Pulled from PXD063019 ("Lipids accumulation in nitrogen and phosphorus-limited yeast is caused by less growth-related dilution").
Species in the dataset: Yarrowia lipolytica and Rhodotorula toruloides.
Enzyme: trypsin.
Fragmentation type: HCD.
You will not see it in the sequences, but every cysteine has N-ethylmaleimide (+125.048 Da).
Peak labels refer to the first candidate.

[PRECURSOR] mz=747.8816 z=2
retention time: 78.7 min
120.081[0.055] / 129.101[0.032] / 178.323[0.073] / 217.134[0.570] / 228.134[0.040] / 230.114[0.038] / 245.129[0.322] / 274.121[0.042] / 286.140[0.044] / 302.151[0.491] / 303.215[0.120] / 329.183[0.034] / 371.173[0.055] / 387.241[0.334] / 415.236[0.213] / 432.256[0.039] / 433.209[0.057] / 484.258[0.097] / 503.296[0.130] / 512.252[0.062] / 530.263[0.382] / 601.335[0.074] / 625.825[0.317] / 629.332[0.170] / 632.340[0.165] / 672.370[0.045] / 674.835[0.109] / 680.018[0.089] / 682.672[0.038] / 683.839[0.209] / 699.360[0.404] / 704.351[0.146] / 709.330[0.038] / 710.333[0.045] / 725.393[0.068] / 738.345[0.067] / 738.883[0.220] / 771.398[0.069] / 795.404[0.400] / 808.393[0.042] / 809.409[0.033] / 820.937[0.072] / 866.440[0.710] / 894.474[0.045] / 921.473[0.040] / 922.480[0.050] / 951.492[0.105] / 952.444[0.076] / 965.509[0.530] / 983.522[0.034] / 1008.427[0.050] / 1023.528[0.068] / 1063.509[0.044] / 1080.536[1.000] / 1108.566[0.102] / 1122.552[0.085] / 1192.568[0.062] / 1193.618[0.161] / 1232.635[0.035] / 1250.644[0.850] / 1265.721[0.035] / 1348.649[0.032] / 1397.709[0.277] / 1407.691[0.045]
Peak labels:
303.215: y2
432.256: y3
503.296: y4
632.340: y5
795.404: y6
866.440: y7
965.509: y8
1080.536: y9
1193.618: y10
1250.644: y11
625.825: y11^2+
1397.709: y12
699.360: y12^2+
245.129: b2
302.151: b3
415.236: b4
530.263: b5
629.332: b6
1063.509: b10
1192.568: b11
1348.649: b12
674.835: b12^2+
129.101: y1-18
1232.635: y11-18
512.252: b5-18
217.134: a2
387.241: a4
601.335: a6
738.883: precursor-18^2+
286.140: int GID
433.209: int FGID
120.081: F immonium
Putative peptide: PFGIDVAYEAERK (confident, 99%)
Modified residues: none; Formula: C68H103N17O21; Calculated mass: 1493.7514 Da; Share of listed intensity explained: 80%; Specificity: one end was not made by the enzyme